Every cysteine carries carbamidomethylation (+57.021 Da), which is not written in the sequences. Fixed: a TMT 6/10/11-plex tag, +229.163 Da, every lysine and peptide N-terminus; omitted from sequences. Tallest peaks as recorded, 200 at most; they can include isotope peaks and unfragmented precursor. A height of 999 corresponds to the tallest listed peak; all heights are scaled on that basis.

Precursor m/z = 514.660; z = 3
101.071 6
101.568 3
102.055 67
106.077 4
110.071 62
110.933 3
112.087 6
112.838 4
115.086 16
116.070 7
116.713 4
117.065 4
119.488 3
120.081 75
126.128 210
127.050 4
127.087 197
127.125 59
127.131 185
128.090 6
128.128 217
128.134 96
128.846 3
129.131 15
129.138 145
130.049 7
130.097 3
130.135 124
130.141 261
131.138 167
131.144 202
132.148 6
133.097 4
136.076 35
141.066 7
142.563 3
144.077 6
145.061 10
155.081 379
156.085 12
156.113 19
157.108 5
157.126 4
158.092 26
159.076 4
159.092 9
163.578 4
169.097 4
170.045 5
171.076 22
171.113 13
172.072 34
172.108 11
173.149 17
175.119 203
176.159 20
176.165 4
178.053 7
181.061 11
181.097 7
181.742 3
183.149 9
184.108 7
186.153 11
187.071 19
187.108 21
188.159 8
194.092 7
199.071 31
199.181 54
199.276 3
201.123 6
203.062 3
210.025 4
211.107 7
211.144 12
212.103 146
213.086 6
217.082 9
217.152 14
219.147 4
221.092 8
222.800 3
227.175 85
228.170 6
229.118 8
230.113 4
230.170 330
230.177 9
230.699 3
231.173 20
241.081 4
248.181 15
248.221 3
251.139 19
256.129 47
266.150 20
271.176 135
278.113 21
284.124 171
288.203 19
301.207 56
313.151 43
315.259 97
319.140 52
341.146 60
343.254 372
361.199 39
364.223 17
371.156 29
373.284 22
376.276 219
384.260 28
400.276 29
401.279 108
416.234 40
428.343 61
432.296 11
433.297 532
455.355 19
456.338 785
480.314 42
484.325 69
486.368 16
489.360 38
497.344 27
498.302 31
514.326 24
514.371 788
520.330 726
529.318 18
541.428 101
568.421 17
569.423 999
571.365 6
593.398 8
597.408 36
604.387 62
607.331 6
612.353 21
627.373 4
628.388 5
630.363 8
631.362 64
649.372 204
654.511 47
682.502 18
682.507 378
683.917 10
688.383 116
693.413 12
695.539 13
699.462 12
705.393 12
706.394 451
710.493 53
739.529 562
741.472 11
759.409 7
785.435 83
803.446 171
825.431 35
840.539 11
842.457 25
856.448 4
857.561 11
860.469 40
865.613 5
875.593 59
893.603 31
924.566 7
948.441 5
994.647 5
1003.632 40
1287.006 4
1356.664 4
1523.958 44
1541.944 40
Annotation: 102.055: imm(E) | 117.065: int(SG-CO) | 126.128: reporter ion | 127.050: int(SG-H2O) | 127.087: int(GP-CO) | 127.125: reporter ion | 127.131: reporter ion | 128.090: int(GP-CO) isotope | 128.128: reporter ion | 128.134: reporter ion | 129.131: reporter ion | 129.138: reporter ion | 130.135: reporter ion | 130.141: reporter ion | 131.138: reporter ion | 131.144: reporter ion | 132.148: reporter ion isotope | 145.061: int(SG) | 155.081: int(GP) | 156.085: int(GP) isotope | 159.076: int(GE-CO) | 171.113: int(LG) | 187.071: int(GE) | 199.071: int(ES-H2O) | 199.181: int(LL-CO) | 212.103: int(GPG) | 217.082: int(ES) | 217.152: y2 2+ | 227.175: int(LL) | 230.170: cleaved tag | 231.173: cleaved tag isotope | 284.124: int(PGE) | 315.259: a1 | 341.146: int(GPGE) | 343.254: b1 | 371.156: int(PGES) | 376.276: y1 | 428.343: a2 | 433.297: y2 | 456.338: b2 | 520.330: y3 | 541.428: a3 | 569.423: b3 | 631.362: y4-H2O | 649.372: y4 | 654.511: a4 | 682.507: b4 | 688.383: y5-H2O | 706.394: y5 | 739.529: b5 | 785.435: y6-H2O | 803.446: y6 | 842.457: y7-H2O | 860.469: y7 | 865.613: a7 | 875.593: b7-H2O | 893.603: b7
Assignment: LLLLGPGESGK (0.99)
Monoisotopic mass: 1540.9594 Da | Bond coverage: 10 of 10 | Protein match: Guanine nucleotide-binding protein subunit alpha-15 (GNA15, P30679) | Position in protein: 45-55 | Species: Homo sapiens | Order not shown by the fragments: none

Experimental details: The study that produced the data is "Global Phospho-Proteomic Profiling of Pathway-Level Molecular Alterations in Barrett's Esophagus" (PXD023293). The sample is from Homo sapiens. Recorded for this sample: material: esophageal biopsy; multiplexed: Barrett's esophagus, paired adjacent normal and non-Barrett's control biopsies. Proteins were cut into peptides with trypsin. Spectra were acquired on Q Exactive HF-X. Processing: isotope clusters collapsed and converted to charge 1; other peaks left as measured.